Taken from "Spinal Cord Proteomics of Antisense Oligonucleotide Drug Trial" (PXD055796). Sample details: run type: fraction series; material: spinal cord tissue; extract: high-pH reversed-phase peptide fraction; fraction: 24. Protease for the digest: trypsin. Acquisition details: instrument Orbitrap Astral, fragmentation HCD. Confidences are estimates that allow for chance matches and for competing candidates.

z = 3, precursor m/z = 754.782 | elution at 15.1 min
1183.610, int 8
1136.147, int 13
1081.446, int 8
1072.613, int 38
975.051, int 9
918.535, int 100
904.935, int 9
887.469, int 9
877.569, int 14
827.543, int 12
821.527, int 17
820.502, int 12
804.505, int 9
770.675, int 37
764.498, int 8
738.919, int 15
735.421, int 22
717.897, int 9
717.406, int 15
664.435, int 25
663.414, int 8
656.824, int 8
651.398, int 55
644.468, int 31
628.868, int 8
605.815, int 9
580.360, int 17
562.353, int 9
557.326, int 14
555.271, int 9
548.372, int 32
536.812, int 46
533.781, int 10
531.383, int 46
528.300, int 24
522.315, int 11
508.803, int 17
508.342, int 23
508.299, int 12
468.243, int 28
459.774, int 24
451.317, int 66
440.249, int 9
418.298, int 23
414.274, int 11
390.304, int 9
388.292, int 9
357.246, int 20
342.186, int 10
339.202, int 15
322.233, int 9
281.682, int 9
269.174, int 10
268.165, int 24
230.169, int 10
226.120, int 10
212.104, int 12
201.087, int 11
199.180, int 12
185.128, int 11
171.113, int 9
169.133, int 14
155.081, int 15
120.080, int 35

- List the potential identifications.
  {"[TMTpro]-LLLC[Carbamidomethyl]NPGLAELIAEK[TMTpro]": 0.99}

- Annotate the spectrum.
  internal PGL (268.17); y2-H2O++ (281.68); internal PGLA (339.20); a1 (390.30); b1 (418.30); y1 (451.32); internal PGLAE (468.24); b2 (531.38); y2-H2O (562.35); y2 (580.36); b3 (644.47); y3 (651.40); y4 (764.50); b4 (804.51); y5 (877.57); b5 (918.54); b7 (1072.61)